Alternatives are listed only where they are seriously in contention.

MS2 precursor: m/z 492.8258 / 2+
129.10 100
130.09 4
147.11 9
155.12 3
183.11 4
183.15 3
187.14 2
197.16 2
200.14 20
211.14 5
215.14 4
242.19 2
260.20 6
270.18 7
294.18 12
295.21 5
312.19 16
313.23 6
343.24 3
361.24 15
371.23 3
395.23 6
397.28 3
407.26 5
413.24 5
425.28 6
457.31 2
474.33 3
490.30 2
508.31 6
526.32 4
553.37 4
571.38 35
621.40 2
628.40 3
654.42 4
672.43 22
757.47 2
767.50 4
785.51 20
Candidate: AKITPLTLK
Reliability: very strong
Alternative assignments: none
Modifications: none | Explained intensity: 88% | Measured neutral mass: 983.637 Da
Explained peaks:
129.10 100 y_1-18
130.09 4 y_1-17
147.11 9 y_1
155.12 3 ?
183.11 4 b_2-17
183.15 3 internal PL-28
187.14 2 internal IT-28
197.16 2 ?
200.14 20 b_2
211.14 5 internal PL
215.14 4 internal IT
242.19 2 y_2-18
260.20 6 y_2
270.18 7 ?
294.18 12 internal ITP-18
295.21 5 b_3-18
312.19 16 internal ITP
313.23 6 b_3
343.24 3 y_3-18
361.24 15 y_3
371.23 3 ?
395.23 6 ?
397.28 3 ?
407.26 5 ?
413.24 5 internal TPLT
425.28 6 internal ITPL
457.31 2 y_8^2
474.33 3 y_4
490.30 2 ?
508.31 6 ?
526.32 4 ?
553.37 4 y_5-18
571.38 35 y_5
621.40 2 ?
628.40 3 ?
654.42 4 y_6-18
672.43 22 y_6
757.47 2 ?
767.50 4 y_7-18
785.51 20 y_7

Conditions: Recorded for this sample: run type: standard. Fragment ions were generated by HCD. The peptides are synthetic standards.